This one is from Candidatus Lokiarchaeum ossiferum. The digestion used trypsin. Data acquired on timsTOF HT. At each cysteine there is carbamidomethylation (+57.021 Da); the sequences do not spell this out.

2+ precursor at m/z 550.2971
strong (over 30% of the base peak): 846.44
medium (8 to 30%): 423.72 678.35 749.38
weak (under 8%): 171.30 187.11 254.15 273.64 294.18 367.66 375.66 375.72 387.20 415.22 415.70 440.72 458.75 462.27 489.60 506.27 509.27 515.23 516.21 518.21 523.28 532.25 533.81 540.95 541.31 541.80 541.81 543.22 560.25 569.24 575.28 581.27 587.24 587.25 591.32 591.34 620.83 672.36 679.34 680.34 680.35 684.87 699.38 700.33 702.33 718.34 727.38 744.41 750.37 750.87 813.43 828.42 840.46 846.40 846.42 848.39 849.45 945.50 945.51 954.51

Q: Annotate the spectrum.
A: 462.27 = y4 | 591.32 = y5 +E | 678.35 = y6 +S | 749.38 = y7 +A | 846.44 = y8 +P | 423.72 = y8++ | 945.51 = y9 +V | 254.15 = b3 +GPV | 509.27 = b6 +PAS | 828.42 = y8-H2O | 516.21 = int PASEM | 587.25 = int PASEMA

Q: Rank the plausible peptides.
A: GPVPASEMALK [very strong]